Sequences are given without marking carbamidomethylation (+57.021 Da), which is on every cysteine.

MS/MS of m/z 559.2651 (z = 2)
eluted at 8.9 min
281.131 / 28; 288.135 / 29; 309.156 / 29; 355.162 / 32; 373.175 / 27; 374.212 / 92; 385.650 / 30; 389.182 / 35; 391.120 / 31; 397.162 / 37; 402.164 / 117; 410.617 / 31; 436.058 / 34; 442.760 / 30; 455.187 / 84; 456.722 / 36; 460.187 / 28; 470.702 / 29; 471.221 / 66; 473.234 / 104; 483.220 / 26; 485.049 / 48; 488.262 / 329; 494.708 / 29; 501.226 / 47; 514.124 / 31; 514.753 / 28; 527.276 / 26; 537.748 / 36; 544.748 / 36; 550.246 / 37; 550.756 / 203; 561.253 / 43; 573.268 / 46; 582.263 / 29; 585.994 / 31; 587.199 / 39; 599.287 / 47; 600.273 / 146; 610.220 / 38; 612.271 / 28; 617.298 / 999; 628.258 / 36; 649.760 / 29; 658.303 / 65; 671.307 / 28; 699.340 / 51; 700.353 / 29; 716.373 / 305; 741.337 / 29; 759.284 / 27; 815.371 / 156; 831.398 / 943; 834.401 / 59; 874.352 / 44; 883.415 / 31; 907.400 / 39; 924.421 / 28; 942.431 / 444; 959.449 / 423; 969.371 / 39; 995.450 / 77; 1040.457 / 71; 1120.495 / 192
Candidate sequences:
- SAQDVENAQR [99%]
Mods: none
Chemical formula: C43H72N16O19
Calculated mass: 1116.5160 Da
Mass error: -0.3 ppm
Cleavages seen: 6 of 9
Species: Flavobacterium johnsoniae
Cleavage: one end was not made by the enzyme
Order not fixed by the main ion series: S1-A2, A8-R10
Peak annotations: 374.212 is y3, 488.262 is y4, 617.298 is y5, 309.156 is y5 2+, 716.373 is y6, 831.398 is y7, 959.449 is y8, 402.164 is b4, 501.226 is b5, 599.287 is y5-H2O, 600.273 is y5-NH3, 699.340 is y6-NH3, 942.431 is y8-NH3, 471.221 is y8-H2O 2+, 483.220 is b5-H2O, 612.271 is b6-H2O, 473.234 is a5, 550.756 is prec-NH3 2+

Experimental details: The sample is from Flavobacterium johnsoniae. Digested with trypsin. The measurements were made on timsTOF Pro.